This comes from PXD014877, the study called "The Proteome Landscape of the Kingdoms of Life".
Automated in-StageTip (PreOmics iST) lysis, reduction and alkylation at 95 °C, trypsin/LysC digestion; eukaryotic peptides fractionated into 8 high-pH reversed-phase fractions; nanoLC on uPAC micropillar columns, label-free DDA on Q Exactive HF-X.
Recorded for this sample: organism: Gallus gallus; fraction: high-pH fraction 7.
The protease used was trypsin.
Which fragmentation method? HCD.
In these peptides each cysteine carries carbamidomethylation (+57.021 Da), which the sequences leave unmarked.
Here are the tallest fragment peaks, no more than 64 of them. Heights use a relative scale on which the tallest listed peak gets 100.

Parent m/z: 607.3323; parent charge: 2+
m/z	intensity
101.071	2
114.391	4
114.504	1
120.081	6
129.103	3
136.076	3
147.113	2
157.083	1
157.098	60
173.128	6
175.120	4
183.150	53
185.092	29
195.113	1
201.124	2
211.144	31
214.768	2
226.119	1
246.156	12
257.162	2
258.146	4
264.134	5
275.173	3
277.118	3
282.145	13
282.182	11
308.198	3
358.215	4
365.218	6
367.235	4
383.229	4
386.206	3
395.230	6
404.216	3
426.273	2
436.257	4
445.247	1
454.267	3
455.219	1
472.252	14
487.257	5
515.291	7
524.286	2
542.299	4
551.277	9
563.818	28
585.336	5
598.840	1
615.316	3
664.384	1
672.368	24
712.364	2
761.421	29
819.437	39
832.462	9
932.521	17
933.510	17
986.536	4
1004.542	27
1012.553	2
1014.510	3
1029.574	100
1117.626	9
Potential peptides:
1. SPPLFSLPEAR	near certain
Modified residues: none | Formula: C56H88N14O16 | Calculated monoisotopic mass: 1212.6503 Da | Share of listed intensity explained: 72% | Protein: THO complex subunit 1 (THOC1, A0A1L1RME0) | Measured neutral mass: 1212.650 Da
Assignments: y1 (175.12), y2 (246.16), y4 (472.25), y5 (585.34), y6 (672.37), y7 (819.44), y8 (932.52), y9 (1029.57), y9++ (515.29), y10++ (563.82), b2 (185.09), b3 (282.15), b4 (395.23), b5 (542.30), y9-NH3 (1012.55), b3-H2O (264.13), b5-H2O (524.29), a2 (157.10), a4 (367.24), internal-SL-CO (173.13), internal-PL-CO (183.15), internal-PP (195.11), internal-SL (201.12), internal-PL (211.14), internal-PPL (308.20), internal-PLF (358.22), internal-PLFS (445.25), immonium F (120.08)